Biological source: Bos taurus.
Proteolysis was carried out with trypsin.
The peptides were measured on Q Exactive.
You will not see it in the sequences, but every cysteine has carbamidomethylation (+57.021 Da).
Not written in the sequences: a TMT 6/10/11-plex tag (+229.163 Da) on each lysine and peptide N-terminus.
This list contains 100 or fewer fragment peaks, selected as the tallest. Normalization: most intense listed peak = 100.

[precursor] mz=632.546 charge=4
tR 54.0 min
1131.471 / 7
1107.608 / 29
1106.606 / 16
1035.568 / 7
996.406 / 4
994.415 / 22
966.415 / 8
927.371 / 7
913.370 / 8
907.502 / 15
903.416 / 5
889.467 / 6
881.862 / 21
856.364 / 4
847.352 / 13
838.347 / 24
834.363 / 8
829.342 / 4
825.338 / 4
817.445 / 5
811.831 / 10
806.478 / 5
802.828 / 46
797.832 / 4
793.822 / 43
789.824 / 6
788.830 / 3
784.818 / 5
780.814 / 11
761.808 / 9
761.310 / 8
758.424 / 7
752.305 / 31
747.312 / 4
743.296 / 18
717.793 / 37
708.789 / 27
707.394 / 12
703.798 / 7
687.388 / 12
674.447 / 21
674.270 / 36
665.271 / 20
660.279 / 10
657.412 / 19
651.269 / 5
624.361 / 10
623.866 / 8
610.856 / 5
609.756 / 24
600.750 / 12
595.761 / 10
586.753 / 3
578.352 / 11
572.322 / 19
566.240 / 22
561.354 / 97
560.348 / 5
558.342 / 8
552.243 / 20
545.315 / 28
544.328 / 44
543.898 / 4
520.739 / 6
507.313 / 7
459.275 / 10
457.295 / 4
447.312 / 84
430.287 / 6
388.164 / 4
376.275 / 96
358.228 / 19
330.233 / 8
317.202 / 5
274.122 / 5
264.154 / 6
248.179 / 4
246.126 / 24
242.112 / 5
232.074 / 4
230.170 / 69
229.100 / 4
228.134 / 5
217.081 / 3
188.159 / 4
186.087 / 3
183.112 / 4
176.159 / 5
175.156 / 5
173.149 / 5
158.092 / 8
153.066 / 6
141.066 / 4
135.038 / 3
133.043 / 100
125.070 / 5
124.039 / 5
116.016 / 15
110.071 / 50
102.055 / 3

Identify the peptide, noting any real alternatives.
SLDECCHSESSTACLNAK
Match confidence: very high

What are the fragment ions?
y1 376.275
y2 447.312
y3 561.354
b1 317.202
b2 430.287
b3 545.315
b6 994.415
b7 1131.471
b7++ 566.240
b8++ 609.756
b10++ 717.793
b11++ 761.310
b12++ 811.831
b13++ 847.352
b14++ 927.371
y3-NH3 544.328
y4-NH3 657.412
y5-NH3 817.445
b8-H2O++ 600.750
b9-H2O++ 665.271
b10-H2O++ 708.789
b11-H2O++ 752.305
b12-H2O++ 802.828
b13-H2O++ 838.347
a6 966.415
internal NA-CO 158.092
internal NA 186.087
internal SE 217.081
internal LN 228.134
internal AC 232.074
internal CL-CO 246.126
internal CL 274.122
internal CLN 388.164
imm(E) 102.055
imm(H) 110.071
imm(C(cam)) 133.043
whole tag 230.170
b11++ 13C 761.808
Probable co-eluting peptide: QTVEAMK, charge 2, m/z 632.87; its peaks: b2 459.275, y2 507.313, b3 558.342, y3 578.352, b4 687.388, y4 707.394, b5 758.424, b6 889.467